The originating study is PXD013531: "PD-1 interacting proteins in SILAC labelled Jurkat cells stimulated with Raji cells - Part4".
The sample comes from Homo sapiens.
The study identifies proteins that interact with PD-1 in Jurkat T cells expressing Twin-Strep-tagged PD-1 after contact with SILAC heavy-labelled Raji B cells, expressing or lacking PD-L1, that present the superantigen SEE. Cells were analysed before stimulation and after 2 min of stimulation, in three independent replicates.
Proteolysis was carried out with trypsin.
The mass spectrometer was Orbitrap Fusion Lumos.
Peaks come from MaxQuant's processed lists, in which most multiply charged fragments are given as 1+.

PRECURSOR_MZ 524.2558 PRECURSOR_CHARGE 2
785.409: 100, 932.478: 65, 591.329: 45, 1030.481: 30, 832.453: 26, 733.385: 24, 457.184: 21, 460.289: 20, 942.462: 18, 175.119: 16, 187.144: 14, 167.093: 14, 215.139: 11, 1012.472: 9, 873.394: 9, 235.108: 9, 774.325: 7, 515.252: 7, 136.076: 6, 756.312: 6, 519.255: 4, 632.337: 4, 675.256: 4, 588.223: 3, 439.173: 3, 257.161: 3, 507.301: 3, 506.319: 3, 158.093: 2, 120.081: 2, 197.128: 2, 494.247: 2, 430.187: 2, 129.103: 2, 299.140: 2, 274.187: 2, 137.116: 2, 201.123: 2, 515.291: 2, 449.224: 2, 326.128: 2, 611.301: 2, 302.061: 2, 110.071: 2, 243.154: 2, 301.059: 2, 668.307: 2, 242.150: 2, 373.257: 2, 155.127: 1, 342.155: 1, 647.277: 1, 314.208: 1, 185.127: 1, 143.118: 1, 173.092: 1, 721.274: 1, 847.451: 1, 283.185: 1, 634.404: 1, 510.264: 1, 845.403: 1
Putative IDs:
  DFH(+57.02)MSVVR (90%)
Modified residues: carbamidomethylation on H3 | Chemical formula: C45H70N14O13S | Monoisotopic mass: 1046.4967 Da | Share of listed intensity explained: 61% | Backbone bonds with an ion: 7 of 7 | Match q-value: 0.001 | Protein's organism: Homo sapiens | Precursor neutral mass: 1046.497 Da | Order taken from the database: none
What each peak is:
785.409: 100 [y6], 932.478: 65 [y7], 591.329: 45 [y5], 1030.481: 30 [unknown], 832.453: 26 [unknown], 733.385: 24 [unknown], 457.184: 21 [b3], 460.289: 20 [y4], 942.462: 18 [unknown], 175.119: 16 [y1], 187.144: 14 [unknown], 167.093: 14 [unknown], 215.139: 11 [unknown], 1012.472: 9 [unknown], 873.394: 9 [b7], 235.108: 9 [a2], 774.325: 7 [b6], 515.252: 7 [p-H2O^2], 136.076: 6 [unknown], 756.312: 6 [b6-H2O], 519.255: 4 [unknown], 632.337: 4 [unknown], 675.256: 4 [b5], 588.223: 3 [b4], 439.173: 3 [b3-H2O], 257.161: 3 [y2-NH3], 507.301: 3 [unknown], 506.319: 3 [unknown], 158.093: 2 [y1-NH3], 120.081: 2 [immonium F], 197.128: 2 [unknown], 494.247: 2 [unknown], 430.187: 2 [unknown], 129.103: 2 [unknown], 299.140: 2 [unknown], 274.187: 2 [y2], 137.116: 2 [unknown], 201.123: 2 [unknown], 515.291: 2 [unknown], 449.224: 2 [unknown], 326.128: 2 [H(+57.02)M internal], 611.301: 2 [unknown], 302.061: 2 [unknown], 110.071: 2 [immonium H], 243.154: 2 [unknown], 301.059: 2 [unknown], 668.307: 2 [unknown], 242.150: 2 [unknown], 373.257: 2 [y3], 155.127: 1 [unknown], 342.155: 1 [FH(+57.02) internal], 647.277: 1 [unknown], 314.208: 1 [unknown], 185.127: 1 [unknown], 143.118: 1 [unknown], 173.092: 1 [unknown], 721.274: 1 [unknown], 847.451: 1 [unknown], 283.185: 1 [unknown], 634.404: 1 [unknown], 510.264: 1 [unknown], 845.403: 1 [a7]